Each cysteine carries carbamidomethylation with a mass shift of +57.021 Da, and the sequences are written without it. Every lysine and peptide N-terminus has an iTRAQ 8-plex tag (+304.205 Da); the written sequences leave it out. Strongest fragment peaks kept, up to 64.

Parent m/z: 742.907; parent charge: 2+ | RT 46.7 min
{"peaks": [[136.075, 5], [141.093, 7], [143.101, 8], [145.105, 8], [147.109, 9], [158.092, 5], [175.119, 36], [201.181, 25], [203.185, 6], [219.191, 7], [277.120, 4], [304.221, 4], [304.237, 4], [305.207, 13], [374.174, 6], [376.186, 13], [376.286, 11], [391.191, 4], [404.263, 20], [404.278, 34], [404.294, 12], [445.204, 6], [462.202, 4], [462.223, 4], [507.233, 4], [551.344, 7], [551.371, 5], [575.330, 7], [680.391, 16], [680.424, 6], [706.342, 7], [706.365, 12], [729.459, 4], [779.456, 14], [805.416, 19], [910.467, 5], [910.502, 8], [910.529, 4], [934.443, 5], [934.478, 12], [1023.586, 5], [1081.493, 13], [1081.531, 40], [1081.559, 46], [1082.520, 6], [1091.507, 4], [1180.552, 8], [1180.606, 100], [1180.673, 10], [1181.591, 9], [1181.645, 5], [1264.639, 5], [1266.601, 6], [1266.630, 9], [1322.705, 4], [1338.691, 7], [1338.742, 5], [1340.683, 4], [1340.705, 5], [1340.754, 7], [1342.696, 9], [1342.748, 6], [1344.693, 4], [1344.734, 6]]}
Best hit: VFEVMLATDR 99%
Formula: C59[13C]7H109N16[15N]O19S; Calculated monoisotopic mass: 1483.8012 Da; Explained intensity: 35%; Bonds covered: 8 of 9; From protein: Protein-L-isoaspartate(D-aspartate) O-methyltransferase (PCMT1, A0ABI7XJ35); Position in protein: 86-95; Taxon: Felis catus; Precursor neutral mass: 1483.799 Da
Fragment assignments:
- 158.092: y1-NH3
- 175.119: y1
- 374.174: y3-NH3
- 376.186: internal FEV
- 376.286: a1
- 391.191: y3
- 404.278: b1
- 445.204: y4-NH3
- 462.223: y4
- 551.344: b2
- 680.391: b3
- 706.365: y6
- 779.456: b4
- 805.416: y7
- 910.502: b5
- 934.478: y8
- 1023.586: b6
- 1081.531: y9

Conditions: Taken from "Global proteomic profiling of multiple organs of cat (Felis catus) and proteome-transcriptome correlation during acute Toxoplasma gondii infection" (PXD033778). Organism(s): Felis catus. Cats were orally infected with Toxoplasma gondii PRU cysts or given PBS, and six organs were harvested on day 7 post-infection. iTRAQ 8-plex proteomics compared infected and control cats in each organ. Enzyme used for proteolysis: trypsin. Instrument of acquisition: TripleTOF 5600.